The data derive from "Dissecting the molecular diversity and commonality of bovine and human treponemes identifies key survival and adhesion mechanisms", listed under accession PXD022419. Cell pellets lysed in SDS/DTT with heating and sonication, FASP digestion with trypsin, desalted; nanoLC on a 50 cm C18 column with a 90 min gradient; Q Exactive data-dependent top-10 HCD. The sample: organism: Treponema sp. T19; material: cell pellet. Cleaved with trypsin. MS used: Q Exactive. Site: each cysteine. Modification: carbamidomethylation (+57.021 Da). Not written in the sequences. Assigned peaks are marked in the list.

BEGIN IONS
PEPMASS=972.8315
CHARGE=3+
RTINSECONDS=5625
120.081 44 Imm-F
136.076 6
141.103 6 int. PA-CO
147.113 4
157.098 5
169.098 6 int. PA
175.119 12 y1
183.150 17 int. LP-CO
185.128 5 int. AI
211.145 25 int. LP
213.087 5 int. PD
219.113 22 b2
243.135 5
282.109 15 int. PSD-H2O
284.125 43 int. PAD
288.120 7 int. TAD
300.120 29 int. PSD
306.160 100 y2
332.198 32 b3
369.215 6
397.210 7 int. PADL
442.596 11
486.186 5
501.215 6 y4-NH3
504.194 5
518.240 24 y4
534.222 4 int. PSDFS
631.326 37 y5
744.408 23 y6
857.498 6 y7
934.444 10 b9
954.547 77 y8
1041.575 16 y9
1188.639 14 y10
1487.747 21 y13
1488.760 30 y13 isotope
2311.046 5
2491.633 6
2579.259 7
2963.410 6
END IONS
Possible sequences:
1) FAIVSETADVPADLPSDFSPLILPDMR (confidence 99%)
PTMs: none
Mass error: +3.4 ppm
Share of listed intensity explained: 90%
Backbone bonds with an ion: 13 of 26
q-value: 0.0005
Protein: V-type ATP synthase subunit I (HMPREF9195_00226, A0AA87TFG3)